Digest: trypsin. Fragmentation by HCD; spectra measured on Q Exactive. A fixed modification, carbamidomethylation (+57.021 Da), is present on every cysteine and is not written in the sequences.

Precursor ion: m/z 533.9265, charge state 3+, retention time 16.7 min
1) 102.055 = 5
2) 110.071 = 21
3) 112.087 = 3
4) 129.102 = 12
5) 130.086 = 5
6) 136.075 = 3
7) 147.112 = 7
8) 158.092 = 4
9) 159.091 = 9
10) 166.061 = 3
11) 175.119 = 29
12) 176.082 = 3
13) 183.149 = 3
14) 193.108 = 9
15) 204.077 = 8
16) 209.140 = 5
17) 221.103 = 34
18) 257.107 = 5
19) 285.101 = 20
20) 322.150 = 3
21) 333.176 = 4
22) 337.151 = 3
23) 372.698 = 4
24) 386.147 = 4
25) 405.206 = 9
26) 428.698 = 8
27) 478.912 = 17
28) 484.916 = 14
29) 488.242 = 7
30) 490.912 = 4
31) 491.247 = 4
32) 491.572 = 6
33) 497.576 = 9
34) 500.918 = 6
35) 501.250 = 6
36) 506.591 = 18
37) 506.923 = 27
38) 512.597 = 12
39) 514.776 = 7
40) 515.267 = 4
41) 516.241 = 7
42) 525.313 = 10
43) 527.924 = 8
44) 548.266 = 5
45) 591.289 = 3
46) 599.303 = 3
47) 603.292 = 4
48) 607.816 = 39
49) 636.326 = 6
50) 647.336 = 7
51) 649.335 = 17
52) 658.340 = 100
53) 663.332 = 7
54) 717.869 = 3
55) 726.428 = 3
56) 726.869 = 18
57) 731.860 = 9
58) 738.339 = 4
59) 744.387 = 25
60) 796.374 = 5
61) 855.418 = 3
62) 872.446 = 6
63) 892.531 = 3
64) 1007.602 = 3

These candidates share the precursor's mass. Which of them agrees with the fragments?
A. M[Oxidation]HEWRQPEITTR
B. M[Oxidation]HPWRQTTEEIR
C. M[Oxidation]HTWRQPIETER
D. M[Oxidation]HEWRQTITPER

It's C: M[Oxidation]HTWRQPIETER. Matched b and y ions stand at 4 for A, 5 for B, 13 for C and 4 for D.

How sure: 99%
Assigned peaks: 175.119: y1, 405.206: y3, 647.336: y5, 744.387: y6, 372.698: y6++, 872.446: y7, 514.776: y8++, 607.816: y9++, 658.340: y10++, 726.869: y11++, 484.916: y11+++, 285.101: b2, 386.147: b3, 428.698: b6++, 158.092: y1-NH3, 516.241: y4-H2O, 855.418: y7-NH3, 599.303: y9-NH3++, 649.335: y10-H2O++, 717.869: y11-H2O++, 221.103: b2-CH4SO, 322.150: b3-CH4SO, 257.107: a2, 512.597: p-CH4SO+++, 527.924: p-H2O+++, 102.055: Imm-E, 110.071: Imm-H, 112.087: Imm-R-NH3, 159.091: Imm-W